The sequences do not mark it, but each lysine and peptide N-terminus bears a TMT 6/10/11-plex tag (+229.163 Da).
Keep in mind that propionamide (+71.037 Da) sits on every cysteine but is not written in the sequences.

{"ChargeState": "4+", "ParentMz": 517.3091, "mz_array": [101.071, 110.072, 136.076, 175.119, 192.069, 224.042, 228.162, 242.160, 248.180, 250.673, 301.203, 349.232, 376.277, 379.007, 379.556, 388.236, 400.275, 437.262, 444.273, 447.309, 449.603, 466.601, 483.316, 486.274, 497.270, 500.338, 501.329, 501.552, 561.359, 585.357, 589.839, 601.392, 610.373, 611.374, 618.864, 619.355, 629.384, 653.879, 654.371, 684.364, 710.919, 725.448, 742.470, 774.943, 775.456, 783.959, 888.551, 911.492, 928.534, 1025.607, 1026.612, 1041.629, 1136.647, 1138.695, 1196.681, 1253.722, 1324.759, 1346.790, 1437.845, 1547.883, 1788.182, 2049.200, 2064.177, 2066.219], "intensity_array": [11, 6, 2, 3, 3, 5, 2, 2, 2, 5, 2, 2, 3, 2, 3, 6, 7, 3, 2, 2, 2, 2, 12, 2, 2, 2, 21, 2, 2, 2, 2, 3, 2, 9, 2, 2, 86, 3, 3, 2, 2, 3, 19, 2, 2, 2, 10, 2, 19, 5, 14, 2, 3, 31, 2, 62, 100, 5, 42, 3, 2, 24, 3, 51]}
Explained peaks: 175.119: y1 +R, 388.236: y4^2+ +ENK, 888.551: y5 +L, 1025.607: y6 +H, 1138.695: y7 +L, 1253.722: y8 +D, 1324.759: y9 +A, 1437.845: y10 +L, 400.275: b2 +LG, 501.329: b3 +T, 629.384: b4 +Q, 742.470: b5 +L, 928.534: b7 +AD, 589.839: b9^2+ +LH, 653.879: y9-H2O^2+, 654.371: y9-NH3^2+, 710.919: y10-NH3^2+, 1547.883: y11-H2O, 774.943: y11-NH3^2+, 483.316: b3-H2O, 611.374: b4-H2O, 725.448: b5-NH3, 601.392: a4, 2066.219: p, 101.071: immonium Q, 110.072: immonium H
Proposed peptide: LGTQLADLHLENKR
Confidence in the match: 99%
Molecular formula: C85[13C]8H158N24[15N]2O26
Calculated mass: 2065.2050 Da
Explained intensity: 81%
Cleavages seen: 10 of 13
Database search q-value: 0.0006
Taxon: Mus musculus
Measured neutral mass: 2065.207 Da
Residues whose order the peaks leave open: L1-G2, E11-K13

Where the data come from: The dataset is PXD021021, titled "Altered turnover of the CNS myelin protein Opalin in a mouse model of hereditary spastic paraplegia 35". The biological material was derived from Mus musculus. Sample conditions: material: brain myelin; mixed conditions: wild type and FA2H knockout at 6, 13 and 17 months. Protein digestion was performed with trypsin. The mass spectrometer was LTQ Orbitrap Velos. The peak lists were processed by MaxQuant, which moves fragments of known charge to their 1+ m/z.